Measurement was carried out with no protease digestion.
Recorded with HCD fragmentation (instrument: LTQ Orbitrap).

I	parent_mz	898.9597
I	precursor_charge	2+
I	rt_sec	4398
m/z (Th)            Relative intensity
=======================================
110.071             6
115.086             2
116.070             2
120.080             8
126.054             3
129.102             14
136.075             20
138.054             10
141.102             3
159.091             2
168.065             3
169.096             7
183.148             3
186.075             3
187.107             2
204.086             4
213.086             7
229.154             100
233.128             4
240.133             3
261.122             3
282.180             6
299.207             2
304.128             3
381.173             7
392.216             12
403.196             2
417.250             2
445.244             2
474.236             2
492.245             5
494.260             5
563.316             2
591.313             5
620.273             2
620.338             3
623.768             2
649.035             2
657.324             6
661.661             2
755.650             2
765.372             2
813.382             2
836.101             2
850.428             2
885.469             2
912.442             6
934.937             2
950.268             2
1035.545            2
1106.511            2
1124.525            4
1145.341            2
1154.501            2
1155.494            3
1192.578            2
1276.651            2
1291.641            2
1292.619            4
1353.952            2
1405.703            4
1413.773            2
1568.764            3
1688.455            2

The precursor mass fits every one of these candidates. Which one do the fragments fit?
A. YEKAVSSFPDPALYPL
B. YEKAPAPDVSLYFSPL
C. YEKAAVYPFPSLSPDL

Choose A, YEKAVSSFPDPALYPL.

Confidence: 0.99
Identified fragments:
m/z 120.08: Imm-F
m/z 136.08: Imm-Y
m/z 141.10: int PA-CO
m/z 169.10: int PA
m/z 187.11: int VS
m/z 213.09: int PD
m/z 229.15: y(2)
m/z 233.13: int YP-CO
m/z 261.12: int YP
m/z 282.18: int PAL
m/z 299.21: int KAV
m/z 381.17: int PDPA
m/z 392.22: y(3)
m/z 403.20: b(3)-H2O
m/z 445.24: int PALY
m/z 474.24: b(4)-H2O
m/z 492.25: b(4)
m/z 494.26: int PDPAL
m/z 563.32: a(5)
m/z 591.31: b(5)
m/z 657.32: int PDPALY
m/z 765.37: b(7)
m/z 885.47: y(8)
m/z 912.44: b(8)
m/z 1106.51: b(10)-H2O
m/z 1124.53: b(10)
m/z 1292.62: b(12)
m/z 1405.70: b(13)
m/z 1568.76: b(14)